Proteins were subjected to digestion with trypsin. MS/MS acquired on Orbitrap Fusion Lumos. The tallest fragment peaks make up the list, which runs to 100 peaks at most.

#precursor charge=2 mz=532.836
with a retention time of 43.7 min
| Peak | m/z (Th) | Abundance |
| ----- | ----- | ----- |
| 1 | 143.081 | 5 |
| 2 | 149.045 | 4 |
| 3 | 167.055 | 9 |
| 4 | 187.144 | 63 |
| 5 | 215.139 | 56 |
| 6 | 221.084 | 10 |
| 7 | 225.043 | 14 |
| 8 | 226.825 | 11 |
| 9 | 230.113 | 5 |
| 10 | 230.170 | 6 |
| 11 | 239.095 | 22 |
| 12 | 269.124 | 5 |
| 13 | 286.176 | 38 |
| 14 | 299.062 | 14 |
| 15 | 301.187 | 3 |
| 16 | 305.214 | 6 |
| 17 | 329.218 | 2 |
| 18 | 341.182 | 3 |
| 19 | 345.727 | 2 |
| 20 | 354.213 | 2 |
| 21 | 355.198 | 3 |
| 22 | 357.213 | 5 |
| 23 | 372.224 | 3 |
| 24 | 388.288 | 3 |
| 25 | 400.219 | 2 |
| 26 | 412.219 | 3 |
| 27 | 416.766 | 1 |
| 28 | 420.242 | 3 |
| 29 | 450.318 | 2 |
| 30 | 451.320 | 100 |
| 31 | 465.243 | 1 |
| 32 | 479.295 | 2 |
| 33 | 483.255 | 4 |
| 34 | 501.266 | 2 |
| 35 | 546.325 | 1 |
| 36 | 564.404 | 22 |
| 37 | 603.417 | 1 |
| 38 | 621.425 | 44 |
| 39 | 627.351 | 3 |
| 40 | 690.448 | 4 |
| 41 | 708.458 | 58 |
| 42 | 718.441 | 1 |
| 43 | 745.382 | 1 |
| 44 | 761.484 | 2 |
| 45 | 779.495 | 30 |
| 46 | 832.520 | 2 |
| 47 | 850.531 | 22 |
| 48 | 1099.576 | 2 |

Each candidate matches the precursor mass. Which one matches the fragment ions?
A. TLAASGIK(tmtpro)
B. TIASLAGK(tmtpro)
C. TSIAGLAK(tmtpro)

Select A (TLAASGIK(tmtpro)). b and y ions matched in the spectrum: 10 for A, 5 for B and 1 for C.

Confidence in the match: very strong
Identified fragments: 451.320: y1+ | 564.404: y2+ | 621.425: y3+ | 708.458: y4+ | 779.495: y5+ | 850.531: y6+ | 215.139: b2+ | 286.176: b3+ | 357.213: b4+ | 501.266: b6+ | 603.417: y3-H2O+ | 690.448: y4-H2O+ | 345.727: y4-H2O++ | 761.484: y5-H2O+ | 832.520: y6-H2O+ | 416.766: y6-H2O++ | 483.255: b6-H2O+ | 187.144: a2+ | 329.218: a4+ | 143.081: internal AA | 230.113: internal AAS | 305.214: intact tag